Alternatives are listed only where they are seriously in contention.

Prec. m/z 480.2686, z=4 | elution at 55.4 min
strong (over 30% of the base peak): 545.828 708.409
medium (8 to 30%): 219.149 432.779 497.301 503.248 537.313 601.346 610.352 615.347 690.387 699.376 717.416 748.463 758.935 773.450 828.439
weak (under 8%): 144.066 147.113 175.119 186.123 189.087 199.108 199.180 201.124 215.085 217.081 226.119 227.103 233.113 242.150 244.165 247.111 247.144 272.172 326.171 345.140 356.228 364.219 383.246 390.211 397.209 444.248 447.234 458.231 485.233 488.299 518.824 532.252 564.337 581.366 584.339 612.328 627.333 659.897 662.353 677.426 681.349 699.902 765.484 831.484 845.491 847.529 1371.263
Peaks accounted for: 175.119 -> y1 | 581.366 -> y4 | 765.484 -> y6 | 383.246 -> y6^2 | 432.779 -> y7^2 | 497.301 -> y8^2 | 545.828 -> y9^2 | 364.219 -> y9^3 | 610.352 -> y10^2 | 708.409 -> y12^2 | 758.935 -> y13^2 | 217.081 -> b2 | 503.248 -> b5 | 699.376 -> b7 | 564.337 -> y4-NH3 | 677.426 -> y5-NH3 | 748.463 -> y6-NH3 | 847.529 -> y7-NH3 | 488.299 -> y8-H2O^2 | 537.313 -> y9-NH3^2 | 601.346 -> y10-H2O^2 | 699.902 -> y12-NH3^2 | 485.233 -> b5-H2O | 681.349 -> b7-H2O | 189.087 -> a2 | 186.123 -> GK internal | 199.108 -> TP internal | 227.103 -> EP internal | 326.171 -> PVE internal | 397.209 -> PEVA internal
Sequence: DTGKTPVEPEVAIHRIR
Reliability: near certain, 99%
Chemical formula: C83H140N26O26
Theoretical neutral mass: 1917.0432 Da
Error: +1.1 ppm
Bonds covered: 10 of 16
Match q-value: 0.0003
Residues whose order the peaks leave open: D1-T2, G3-K4, P6-V7, A12-I13, H14-I16

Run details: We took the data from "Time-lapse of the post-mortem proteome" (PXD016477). The biological source of the sample is Mus musculus. The sample: strain: CBB6F1; material: mandible (dentary); genotype: wild type; treatment: post-mortem at 21 °C; time: 24 h post-mortem. Cleaved with trypsin. The instrument was Q Exactive.